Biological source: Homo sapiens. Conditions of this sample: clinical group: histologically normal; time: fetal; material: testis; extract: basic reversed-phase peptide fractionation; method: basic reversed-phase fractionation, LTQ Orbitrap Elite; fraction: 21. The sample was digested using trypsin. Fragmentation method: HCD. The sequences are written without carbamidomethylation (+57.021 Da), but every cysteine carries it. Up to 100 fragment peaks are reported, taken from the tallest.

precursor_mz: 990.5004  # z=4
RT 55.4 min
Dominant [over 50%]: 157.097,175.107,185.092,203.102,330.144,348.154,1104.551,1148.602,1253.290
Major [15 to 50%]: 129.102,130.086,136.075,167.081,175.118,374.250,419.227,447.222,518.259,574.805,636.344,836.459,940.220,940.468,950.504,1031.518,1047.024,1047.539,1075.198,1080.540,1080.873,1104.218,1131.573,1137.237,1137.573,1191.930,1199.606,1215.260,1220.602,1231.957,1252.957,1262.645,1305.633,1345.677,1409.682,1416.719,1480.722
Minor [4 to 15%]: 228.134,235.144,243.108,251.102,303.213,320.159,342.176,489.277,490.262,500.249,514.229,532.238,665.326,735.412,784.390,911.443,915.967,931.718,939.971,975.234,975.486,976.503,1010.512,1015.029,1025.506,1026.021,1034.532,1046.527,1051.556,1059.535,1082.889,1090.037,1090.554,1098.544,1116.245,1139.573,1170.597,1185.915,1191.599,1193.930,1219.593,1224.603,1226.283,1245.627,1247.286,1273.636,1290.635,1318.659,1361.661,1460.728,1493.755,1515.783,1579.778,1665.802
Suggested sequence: TTPSYVAFTDTERLIGDAAKNQVAM(ox)NPTNTVFDAKR
Match confidence: almost certain, 99%
Chemical formula: C171H272N48O58S; Calculated mass: 3957.9531 Da; Precursor error: +4.9 ppm; Bonds covered: 25 of 35; From protein: Heat shock cognate 71 kDa protein (HSPA8, P11142); Taxon: Homo sapiens; Order taken from the database: T9-R13, L14-D17, N21-Q22
Peak annotations:
Imm-Y	136.075
a2	175.107
y1	175.118
b2-18	185.092
b2	203.102
internal QV	228.134
internal NQ	243.108
internal SY	251.102
y2	303.213
internal AFT	320.159
internal PSY-18	330.144
internal NQV	342.176
internal PSY	348.154
y3	374.250
internal VAFT	419.227
internal PSYV	447.222
y4	489.277
internal PSYVA	518.259
b5-18	532.238
y10^2+	574.805
y5	636.344
internal PSYVAF	665.326
y6	735.412
y7	836.459
y16^2+	911.443
y34^4+	939.971
y34^4+ M+1	940.220
y34^4+ M+2	940.468
y8	950.504
y17^2+	975.486
y28^3+	1031.518
y9-17	1034.532
y19^2+	1046.527
y19^2+ M+1	1047.024
y9	1051.556
y29^3+	1080.540
y29^3+ M+1	1080.873
y30^3+	1104.218
y30^3+ M+1	1104.551
y10-17	1131.573
y31^3+	1137.237
y31^3+ M+1	1137.573
y10	1148.602
y32^3+	1191.599
y32^3+ M+1	1191.930
b34^3+	1219.593
y33^3+	1220.602
y23^2+	1245.627
y34^3+	1252.957
y34^3+ M+1	1253.290
y11	1262.645
y12-64	1345.677
y12	1409.682
y13-64	1416.719
y13	1480.722
y14-64	1515.783
y14	1579.778